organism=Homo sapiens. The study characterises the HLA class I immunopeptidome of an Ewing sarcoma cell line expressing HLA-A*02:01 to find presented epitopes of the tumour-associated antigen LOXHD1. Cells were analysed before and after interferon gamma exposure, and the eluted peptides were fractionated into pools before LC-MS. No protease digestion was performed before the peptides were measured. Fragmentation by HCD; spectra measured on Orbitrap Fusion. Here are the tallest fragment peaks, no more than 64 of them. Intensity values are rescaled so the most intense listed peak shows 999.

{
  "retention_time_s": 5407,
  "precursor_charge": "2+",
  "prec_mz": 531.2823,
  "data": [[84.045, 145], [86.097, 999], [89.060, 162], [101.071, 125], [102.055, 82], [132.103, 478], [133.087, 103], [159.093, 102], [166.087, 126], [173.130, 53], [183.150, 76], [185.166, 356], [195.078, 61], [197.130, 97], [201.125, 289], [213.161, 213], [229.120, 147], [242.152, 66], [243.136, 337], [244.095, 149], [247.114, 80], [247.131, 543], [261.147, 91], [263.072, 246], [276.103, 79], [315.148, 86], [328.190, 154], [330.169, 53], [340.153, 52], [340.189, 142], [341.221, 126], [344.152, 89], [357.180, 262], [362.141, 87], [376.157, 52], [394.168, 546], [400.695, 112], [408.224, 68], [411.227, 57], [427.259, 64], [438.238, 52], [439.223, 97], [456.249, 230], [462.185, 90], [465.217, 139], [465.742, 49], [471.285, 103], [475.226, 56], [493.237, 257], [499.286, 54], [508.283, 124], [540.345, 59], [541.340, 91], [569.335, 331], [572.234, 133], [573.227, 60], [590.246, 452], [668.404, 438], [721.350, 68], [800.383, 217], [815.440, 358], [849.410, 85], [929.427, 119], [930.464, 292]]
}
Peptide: VLQDLVM(ox)DI
Posterior probability: 99%
Modified residues: oxidation on M7
Elemental formula: C46H80N10O16S
Calculated monoisotopic mass: 1060.5474 Da
Mass error: +2.4 ppm
Bond coverage: 7 of 8
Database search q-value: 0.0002
Protein match: Coatomer subunit beta (COPB1, P53618)
Position in protein: 317-325
Measured neutral mass: 1060.550 Da
Fragment annotation:
132.10	y1
247.13	y2
394.17	y3
493.24	y4
721.35	y6
849.41	y7
213.16	b2
341.22	b3
456.25	b4
569.34	b5
668.40	b6
815.44	b7
930.46	b8
229.12	y2-H2O
330.17	y3-CH4SO
376.16	y3-H2O
475.23	y4-H2O
438.24	b4-H2O
439.22	b4-NH3
185.17	a2
541.34	a5
499.29	precursor-CH4SO++
242.15	internal LQ
244.10	internal QD
247.11	internal VM(ox)
263.07	internal M(ox)D
328.19	internal DLV
357.18	internal LQD
362.14	internal VM(ox)D
84.05	Imm-Q-NH3
86.10	Imm-L/I
101.07	Imm-Q